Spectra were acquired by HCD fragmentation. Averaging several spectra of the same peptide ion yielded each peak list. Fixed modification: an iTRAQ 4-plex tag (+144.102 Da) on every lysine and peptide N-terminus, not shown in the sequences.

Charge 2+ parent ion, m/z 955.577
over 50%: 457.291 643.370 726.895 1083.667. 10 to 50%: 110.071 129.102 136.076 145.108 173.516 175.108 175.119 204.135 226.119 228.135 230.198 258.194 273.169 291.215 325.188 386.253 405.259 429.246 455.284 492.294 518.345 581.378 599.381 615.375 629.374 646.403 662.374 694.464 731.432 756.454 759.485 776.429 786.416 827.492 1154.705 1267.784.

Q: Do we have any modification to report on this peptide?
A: No reportable modification.

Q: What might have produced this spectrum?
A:
1. QLAWIAPNLIQLNK (prob. 0.99)

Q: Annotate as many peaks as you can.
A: {"145.108": "intact tag", "228.135": "int. NL", "273.169": "b1", "291.215": "y1", "325.188": "int. PNL", "386.253": "b2", "405.259": "y2", "457.291": "b3", "518.345": "y3", "615.375": "a4", "629.374": "y4-NH3", "643.370": "b4", "646.403": "y4", "756.454": "b5", "759.485": "y5", "827.492": "b6", "1083.667": "y8", "1154.705": "y9", "1267.784": "y10"}

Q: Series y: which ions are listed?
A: y1, y2, y3, y4, y5, y8, y9 and y10.

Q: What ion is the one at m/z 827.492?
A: Peak m/z 827.492 -> b6: the first 6 residues (QLAWIA), charge 1+.

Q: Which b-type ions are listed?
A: b1, b2, b3, b4, b5 and b6.